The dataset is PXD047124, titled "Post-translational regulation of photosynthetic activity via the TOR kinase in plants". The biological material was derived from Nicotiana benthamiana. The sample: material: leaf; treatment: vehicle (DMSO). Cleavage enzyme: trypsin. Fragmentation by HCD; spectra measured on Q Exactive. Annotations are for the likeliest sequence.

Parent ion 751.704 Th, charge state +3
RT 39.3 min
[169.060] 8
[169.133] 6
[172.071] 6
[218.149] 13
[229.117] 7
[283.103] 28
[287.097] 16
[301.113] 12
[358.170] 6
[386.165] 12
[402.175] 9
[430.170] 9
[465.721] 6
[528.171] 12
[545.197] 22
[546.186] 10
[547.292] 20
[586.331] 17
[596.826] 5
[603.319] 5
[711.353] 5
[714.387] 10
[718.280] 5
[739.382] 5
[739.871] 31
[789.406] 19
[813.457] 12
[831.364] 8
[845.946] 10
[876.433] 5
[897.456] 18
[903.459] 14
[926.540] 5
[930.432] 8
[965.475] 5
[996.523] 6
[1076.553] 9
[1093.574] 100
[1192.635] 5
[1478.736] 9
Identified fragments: 218.149: y2+ | 603.319: y5+ | 897.456: y7+ | 996.523: y8+ | 1093.574: y9+ | 547.292: y9++ | 1192.635: y10+ | 596.826: y10++ | 711.353: y12++ | 1478.736: y13+ | 739.871: y13++ | 789.406: y14++ | 845.946: y15++ | 903.459: y16++ | 301.113: b3+ | 1076.553: y9-NH3+ | 169.060: b2-H2O+ | 283.103: b3-H2O+ | 430.170: b4-H2O+ | 545.197: b5-H2O+ | 546.186: b5-NH3+ | 172.071: internal GN | 229.117: internal DL | 287.097: internal GNN(+0.98) | 386.165: internal VGNN(+0.98)
Proposed peptide: EGNFDLVGNN(+0.98)VPVFFNRDAK (confidence 60%); else EGNFDLVGN(+0.98)NVPVFFNRDAK (confidence 35%)
Observed mass: 2252.090 Da